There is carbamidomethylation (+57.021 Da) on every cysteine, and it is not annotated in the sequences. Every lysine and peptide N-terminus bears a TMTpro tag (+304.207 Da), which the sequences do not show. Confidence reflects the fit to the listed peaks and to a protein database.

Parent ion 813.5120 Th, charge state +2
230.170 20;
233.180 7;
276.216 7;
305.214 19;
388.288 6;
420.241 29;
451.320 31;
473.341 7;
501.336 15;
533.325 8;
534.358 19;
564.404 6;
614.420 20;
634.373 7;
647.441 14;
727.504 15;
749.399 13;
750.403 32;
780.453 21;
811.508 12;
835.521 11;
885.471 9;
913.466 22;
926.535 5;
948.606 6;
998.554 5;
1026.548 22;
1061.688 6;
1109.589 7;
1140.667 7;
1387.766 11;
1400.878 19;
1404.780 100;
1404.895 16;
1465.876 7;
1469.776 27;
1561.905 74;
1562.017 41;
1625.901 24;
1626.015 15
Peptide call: PVLITSM[+15.9949]LK (80%)
Neutral mass: 1625.009 Da
Ions assigned: 451.320 y1 +K, 564.404 y2 +L, 501.336 b2 +PV, 614.420 b3 +L, 727.504 b4 +I, 647.441 y3-CH4SO, 835.521 y5-CH4SO, 948.606 y6-CH4SO, 1061.688 y7-CH4SO, 473.341 a2, 1626.015 parent, 305.214 cleaved tag

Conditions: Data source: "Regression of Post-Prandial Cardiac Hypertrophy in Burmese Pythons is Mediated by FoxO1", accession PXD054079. Taxon: Python bivittatus. Experimental condition: material: heart ventricle tissue; mixed: pooled feeding timepoints (TMT multiplex). For digestion, trypsin was used. Mass spectrometer used: Q Exactive HF-X. The peak lists were processed by MaxQuant, which moves fragments of known charge to their 1+ m/z.